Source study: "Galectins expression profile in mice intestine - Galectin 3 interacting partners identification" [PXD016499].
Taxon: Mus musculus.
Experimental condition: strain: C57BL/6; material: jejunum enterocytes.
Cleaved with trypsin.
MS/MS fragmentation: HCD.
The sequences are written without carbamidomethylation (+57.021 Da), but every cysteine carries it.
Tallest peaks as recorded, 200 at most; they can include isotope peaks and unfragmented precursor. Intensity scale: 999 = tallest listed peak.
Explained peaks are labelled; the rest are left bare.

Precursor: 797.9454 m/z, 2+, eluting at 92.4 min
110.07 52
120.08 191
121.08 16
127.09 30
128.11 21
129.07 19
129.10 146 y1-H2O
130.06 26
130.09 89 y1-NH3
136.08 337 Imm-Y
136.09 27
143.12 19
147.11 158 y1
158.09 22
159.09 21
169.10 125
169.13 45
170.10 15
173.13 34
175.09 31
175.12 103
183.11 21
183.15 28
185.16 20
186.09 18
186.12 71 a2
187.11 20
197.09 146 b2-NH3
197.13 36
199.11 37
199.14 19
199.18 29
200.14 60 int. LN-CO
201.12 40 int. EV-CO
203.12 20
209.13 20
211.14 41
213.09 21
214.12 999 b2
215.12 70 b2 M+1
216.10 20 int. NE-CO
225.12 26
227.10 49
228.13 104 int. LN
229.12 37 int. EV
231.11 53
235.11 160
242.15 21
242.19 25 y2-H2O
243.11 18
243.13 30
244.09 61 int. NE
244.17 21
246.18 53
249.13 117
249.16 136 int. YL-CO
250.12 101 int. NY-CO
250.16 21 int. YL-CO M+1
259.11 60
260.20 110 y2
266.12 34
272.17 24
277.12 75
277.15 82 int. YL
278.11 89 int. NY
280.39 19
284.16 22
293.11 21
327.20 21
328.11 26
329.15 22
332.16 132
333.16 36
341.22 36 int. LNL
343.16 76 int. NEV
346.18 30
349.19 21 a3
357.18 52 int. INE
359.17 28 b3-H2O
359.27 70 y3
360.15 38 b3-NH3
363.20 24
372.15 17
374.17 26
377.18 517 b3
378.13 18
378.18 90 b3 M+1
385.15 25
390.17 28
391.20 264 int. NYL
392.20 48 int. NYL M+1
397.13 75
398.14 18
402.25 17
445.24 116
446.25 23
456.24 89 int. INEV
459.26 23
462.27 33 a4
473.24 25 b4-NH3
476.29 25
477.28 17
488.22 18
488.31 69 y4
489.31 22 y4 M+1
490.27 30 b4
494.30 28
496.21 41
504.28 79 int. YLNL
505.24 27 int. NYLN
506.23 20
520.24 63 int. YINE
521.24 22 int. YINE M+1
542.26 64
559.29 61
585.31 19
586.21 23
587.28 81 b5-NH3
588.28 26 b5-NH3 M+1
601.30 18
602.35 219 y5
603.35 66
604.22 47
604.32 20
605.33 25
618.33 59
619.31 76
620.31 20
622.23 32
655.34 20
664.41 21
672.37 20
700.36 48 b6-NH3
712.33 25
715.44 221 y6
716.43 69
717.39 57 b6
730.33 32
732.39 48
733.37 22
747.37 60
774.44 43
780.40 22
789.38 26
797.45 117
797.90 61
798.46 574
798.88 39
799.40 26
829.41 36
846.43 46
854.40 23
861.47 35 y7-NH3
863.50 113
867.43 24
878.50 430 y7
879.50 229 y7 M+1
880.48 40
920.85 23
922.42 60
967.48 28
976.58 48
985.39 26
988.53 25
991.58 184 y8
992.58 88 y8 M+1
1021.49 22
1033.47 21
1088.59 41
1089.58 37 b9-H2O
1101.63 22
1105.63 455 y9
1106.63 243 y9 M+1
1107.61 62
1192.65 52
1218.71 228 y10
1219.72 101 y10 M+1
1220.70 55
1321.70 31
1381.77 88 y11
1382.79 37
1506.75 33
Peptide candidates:
#1 VNYLNLYINEVLK	near certain, 99%
Elemental formula: C75H119N17O21
Theoretical neutral mass: 1593.8766 Da
Precursor error: -0.2 ppm
Bonds covered: 11 of 12
Protein match: Lactase/phlorizin hydrolase (Lct, F8VPT3)
Precursor neutral mass: 1593.876 Da
Order not fixed by the main ion series: V1-N2